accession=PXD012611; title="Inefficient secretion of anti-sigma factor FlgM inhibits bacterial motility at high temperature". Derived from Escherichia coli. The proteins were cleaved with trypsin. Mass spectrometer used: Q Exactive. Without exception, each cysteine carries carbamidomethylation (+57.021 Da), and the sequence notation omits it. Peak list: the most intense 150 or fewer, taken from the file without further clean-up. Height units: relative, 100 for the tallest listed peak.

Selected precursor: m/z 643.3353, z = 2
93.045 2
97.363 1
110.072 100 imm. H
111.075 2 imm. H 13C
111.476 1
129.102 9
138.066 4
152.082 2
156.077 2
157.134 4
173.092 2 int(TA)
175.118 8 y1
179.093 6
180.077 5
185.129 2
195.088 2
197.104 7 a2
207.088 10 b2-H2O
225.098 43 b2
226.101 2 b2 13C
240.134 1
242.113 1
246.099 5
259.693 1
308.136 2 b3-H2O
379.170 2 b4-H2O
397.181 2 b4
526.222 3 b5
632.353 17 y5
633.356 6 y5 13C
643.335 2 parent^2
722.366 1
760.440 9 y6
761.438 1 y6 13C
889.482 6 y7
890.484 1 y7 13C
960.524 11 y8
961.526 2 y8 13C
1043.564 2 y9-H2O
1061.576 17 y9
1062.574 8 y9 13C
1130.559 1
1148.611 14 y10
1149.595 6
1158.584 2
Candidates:
1. HSTAEKPVFNR (0.99)
Monoisotopic mass: 1284.6575 Da
Error: -1.1 ppm
Intensity explained: 83%
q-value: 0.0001
Protein: Glutamine--tRNA ligase (glnS, Q8X9H8)
Species: Escherichia coli
Residues whose order the peaks leave open: P7-N10